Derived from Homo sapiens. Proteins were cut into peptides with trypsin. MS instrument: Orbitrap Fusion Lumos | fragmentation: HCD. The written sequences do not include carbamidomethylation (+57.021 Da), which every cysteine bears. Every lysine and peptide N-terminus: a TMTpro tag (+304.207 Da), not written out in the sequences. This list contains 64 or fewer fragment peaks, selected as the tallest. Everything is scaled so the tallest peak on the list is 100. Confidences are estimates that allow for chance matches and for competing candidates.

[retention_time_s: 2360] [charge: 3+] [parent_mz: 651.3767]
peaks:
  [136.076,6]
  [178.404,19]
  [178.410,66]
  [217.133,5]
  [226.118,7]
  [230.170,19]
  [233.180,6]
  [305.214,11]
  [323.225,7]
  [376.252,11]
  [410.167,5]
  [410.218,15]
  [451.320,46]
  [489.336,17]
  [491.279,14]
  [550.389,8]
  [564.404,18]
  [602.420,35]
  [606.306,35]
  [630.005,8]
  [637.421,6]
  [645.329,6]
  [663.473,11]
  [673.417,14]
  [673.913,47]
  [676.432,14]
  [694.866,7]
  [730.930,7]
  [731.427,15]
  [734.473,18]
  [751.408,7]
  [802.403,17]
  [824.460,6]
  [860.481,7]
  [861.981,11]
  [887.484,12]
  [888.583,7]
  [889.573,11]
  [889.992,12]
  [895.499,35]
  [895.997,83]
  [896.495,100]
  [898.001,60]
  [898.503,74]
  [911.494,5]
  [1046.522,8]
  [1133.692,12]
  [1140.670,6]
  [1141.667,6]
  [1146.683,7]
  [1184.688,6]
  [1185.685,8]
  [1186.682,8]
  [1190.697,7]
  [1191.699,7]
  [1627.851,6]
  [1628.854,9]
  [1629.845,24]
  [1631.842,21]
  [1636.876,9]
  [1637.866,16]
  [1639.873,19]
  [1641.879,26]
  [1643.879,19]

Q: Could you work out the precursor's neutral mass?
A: Subtract 1.00728 from the m/z and multiply the result by 3: 1951.108 Da.

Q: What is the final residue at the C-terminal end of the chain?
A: Lysine (K).

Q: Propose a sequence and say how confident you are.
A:
* ADDGRPFPQ[+0.9840]VIK	0.95

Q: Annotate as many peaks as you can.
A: 305.214 -> tag ion, 376.252 -> b1, 410.218 -> b5²⁺, 451.320 -> y1, 491.279 -> b2, 564.404 -> y2, 606.306 -> b3, 645.329 -> b9²⁺, 663.473 -> y3, 673.913 -> y9²⁺, 694.866 -> b10²⁺, 731.427 -> y10²⁺, 751.408 -> b11²⁺, 802.403 -> b5-NH3, 889.573 -> y5, 1046.522 -> b7-NH3, 1133.692 -> y7

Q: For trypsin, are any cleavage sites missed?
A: No site was missed.

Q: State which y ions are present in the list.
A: y1, y2, y3, y5, y7, y9 and y10.

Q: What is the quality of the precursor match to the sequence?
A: Calculated m/z 651.3747 implies an error of +3.0 ppm.